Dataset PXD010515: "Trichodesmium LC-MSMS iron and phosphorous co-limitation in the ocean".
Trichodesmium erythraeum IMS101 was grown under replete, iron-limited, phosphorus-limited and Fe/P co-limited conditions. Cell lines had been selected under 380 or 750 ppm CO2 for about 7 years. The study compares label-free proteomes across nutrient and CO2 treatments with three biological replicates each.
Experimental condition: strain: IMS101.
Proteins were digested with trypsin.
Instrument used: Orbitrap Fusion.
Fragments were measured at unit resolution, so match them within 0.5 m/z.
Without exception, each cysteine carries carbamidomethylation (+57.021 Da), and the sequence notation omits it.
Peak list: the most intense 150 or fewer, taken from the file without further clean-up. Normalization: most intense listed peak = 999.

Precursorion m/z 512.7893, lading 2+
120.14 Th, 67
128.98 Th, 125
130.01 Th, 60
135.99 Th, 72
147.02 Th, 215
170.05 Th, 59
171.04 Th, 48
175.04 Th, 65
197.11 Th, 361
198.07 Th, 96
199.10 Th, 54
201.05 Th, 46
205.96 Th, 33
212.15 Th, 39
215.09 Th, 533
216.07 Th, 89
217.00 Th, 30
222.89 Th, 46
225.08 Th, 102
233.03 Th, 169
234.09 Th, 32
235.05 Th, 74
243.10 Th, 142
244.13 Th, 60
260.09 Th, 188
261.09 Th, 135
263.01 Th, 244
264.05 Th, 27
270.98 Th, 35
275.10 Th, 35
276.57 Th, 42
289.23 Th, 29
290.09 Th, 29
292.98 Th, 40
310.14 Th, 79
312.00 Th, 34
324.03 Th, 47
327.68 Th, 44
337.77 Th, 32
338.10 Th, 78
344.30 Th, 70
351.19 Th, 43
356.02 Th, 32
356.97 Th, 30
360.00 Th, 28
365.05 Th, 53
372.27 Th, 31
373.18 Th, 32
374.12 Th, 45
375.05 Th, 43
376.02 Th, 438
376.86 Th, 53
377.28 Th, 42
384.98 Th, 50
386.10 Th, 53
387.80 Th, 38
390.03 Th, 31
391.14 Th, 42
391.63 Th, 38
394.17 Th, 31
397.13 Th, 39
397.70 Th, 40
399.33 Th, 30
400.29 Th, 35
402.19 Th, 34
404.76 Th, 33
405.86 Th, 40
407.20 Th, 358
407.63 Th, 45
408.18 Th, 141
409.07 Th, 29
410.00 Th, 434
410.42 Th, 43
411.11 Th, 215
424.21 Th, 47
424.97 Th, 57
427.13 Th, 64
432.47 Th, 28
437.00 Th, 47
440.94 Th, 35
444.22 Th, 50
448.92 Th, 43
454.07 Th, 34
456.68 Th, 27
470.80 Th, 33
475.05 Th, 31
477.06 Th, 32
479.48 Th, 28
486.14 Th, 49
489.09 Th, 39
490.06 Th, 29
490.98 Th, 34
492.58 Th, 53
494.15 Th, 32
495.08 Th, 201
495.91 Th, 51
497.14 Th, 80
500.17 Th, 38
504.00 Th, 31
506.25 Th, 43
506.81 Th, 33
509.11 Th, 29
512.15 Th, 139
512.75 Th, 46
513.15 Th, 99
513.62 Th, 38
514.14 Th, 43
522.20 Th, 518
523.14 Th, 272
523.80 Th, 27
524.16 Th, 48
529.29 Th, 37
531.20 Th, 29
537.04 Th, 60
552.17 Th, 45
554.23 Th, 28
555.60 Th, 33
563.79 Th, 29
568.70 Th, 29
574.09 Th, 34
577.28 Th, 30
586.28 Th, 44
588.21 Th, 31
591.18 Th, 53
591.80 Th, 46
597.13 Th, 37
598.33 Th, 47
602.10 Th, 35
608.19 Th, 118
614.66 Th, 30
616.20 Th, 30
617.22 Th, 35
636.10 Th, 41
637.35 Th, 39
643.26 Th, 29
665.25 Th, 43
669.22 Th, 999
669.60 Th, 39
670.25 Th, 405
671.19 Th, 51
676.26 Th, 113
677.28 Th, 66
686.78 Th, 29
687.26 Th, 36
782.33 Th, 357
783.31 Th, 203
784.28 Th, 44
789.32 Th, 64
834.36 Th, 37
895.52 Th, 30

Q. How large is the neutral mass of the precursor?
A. 1023.564 Da; that is (m/z − 1.00728) times 2.

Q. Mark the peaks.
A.
y(1)	147.02
y(2)	260.09
y(3)	407.20
y(4)	522.20
y(5)	669.22
y(6)	782.33
b(2)	243.10
y(1)-H2O	128.98
b(2)-H2O	225.08
b(3)-H2O	338.10
a(2)	215.09
y(6) iso1	783.31

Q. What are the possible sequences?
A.
* ELIFDFIK	high

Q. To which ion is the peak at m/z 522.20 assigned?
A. The ion y(4) accounts for m/z 522.20: the last 4 residues (DFIK), charge 1+.

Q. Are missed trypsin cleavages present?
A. No missed cleavages.

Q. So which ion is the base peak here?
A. m/z 669.22 is due to y(5), that is, the last 5 residues (FDFIK), charge 1+.